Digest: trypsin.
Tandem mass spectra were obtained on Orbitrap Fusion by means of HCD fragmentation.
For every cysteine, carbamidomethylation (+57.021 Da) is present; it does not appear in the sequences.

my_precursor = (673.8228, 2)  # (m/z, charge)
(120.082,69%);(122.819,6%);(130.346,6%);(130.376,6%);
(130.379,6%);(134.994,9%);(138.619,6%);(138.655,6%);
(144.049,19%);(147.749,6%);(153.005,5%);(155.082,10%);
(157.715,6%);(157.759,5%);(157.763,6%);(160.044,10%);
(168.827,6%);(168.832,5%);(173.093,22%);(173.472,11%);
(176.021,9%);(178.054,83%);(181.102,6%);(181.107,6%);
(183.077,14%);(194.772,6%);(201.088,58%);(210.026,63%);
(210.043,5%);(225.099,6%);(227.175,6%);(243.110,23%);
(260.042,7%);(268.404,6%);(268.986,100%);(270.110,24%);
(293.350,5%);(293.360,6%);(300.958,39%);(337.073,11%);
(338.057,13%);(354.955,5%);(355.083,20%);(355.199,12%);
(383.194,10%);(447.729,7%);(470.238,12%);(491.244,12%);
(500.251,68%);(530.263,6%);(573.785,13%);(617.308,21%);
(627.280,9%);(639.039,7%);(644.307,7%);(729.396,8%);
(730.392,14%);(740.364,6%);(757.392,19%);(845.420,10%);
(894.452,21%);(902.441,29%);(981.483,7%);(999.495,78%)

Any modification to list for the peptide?
No, there is none to report.

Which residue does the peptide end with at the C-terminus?
Serine, i.e. S.

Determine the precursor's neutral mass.
In daltons, 1345.631, from (m/z − 1.00728) × 2.

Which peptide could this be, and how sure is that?
EAFPGDIFNLHS - 0.99

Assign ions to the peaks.
120.082 F immonium, 155.082 int PG, 173.093 a2, 183.077 b2-H2O, 201.088 b2, 225.099 y2-H2O, 243.110 y2, 270.110 int PGD, 383.194 int PGDI, 470.238 y4, 491.244 y9-H2O 2+, 500.251 y9 2+, 530.263 int PGDIF, 573.785 y10 2+, 617.308 y5, 644.307 int PGDIFN, 730.392 y6, 845.420 y7, 902.441 y8, 981.483 y9-H2O, 999.495 y9

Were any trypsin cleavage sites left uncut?
No missed cleavages.

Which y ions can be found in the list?
y2, y4, y5, y6, y7, y8, y9 and y10.